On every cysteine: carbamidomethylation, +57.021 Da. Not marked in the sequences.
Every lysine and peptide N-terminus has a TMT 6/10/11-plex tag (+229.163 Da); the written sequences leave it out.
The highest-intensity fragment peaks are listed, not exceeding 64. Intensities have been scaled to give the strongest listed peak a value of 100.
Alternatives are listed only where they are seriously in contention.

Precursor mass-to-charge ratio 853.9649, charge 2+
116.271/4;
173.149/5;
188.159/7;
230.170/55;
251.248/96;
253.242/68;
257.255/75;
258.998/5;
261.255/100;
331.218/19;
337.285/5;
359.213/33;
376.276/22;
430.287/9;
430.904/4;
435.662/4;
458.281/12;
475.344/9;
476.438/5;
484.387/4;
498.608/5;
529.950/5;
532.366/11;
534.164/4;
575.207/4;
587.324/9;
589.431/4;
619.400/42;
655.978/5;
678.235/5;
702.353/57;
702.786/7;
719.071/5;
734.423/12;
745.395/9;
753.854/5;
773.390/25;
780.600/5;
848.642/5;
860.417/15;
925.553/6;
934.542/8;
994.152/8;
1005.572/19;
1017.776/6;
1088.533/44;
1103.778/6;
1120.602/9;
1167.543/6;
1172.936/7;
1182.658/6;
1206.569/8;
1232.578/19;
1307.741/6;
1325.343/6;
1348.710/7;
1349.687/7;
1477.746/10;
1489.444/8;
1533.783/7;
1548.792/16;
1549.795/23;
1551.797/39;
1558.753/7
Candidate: EVEDASLDSGVK (0.99)
Modified residues: only the fixed ones
Formula: C67[13C]8H125N15[15N]2O27
Monoisotopic mass: 1705.9140 Da
Precursor mass error: +0.7 ppm
Matched intensity: 42%
Cleavages seen: 11 of 11
Observed mass: 1705.915 Da
Order taken from the database: none
Annotation: 230.170 [cleaved tag]; 331.218 [a1]; 359.213 [b1]; 376.276 [y1]; 430.287 [a2]; 458.281 [b2]; 475.344 [y2]; 532.366 [y3]; 587.324 [b3]; 619.400 [y4]; 702.353 [b4]; 734.423 [y5]; 745.395 [a5]; 773.390 [b5]; 860.417 [b6]; 934.542 [y7]; 1005.572 [y8]; 1088.533 [b8]; 1120.602 [y9]; 1232.578 [b10]; 1348.710 [y11]

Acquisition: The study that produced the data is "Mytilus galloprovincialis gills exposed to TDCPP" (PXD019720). This sample is of Mytilus galloprovincialis origin. The sample: run type: fraction series; material: gills; mixed conditions: control, solvent control (acetone) and TDCPP 10 µg/L at 7 and 28 days; extract: high pH reversed-phase peptide fraction; fraction: fraction 1. Digestion was done with trypsin. For these measurements the instrument was LTQ Orbitrap Elite.